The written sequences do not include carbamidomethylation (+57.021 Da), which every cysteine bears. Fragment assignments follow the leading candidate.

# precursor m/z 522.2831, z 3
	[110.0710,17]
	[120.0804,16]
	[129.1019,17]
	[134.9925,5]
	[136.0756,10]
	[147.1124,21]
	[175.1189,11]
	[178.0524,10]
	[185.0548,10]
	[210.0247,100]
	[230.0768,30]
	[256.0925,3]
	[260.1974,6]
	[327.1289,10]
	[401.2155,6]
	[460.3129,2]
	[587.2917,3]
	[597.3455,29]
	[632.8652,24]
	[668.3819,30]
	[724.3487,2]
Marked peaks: imm. F at 120.0804, y1-H2O at 129.1019, y1 at 147.1124, b2 at 230.0768, y2 at 260.1974, y4 at 460.3129, y10²⁺ at 597.3455, y11²⁺ at 632.8652, y12²⁺ at 668.3819
Proposed sequence: DNAATRSEFLSLIK
Probability: 90%
Mods: none
Chemical formula: C68H113N19O23
Calculated mass: 1563.8257 Da
Precursor error: +1.1 ppm
Intensity explained: 48%
Backbone bonds with an ion: 6 of 13
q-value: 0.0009
Protein match: GTP cyclohydrolase 1 1 (folE1, Q88LV4)
Position in protein: 177-190
Observed mass: 1563.827 Da

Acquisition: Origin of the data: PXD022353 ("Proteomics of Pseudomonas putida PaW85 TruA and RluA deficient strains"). organism=Pseudomonas putida KT2440. Experimental condition: strain: PaW85 (KT2440 isogenic); material: whole cells; genotype: truA deletion; medium: M9 glucose + casamino acids; time: mid-log phase. The peptides result from digestion with trypsin. The mass spectrometer was LTQ Orbitrap XL.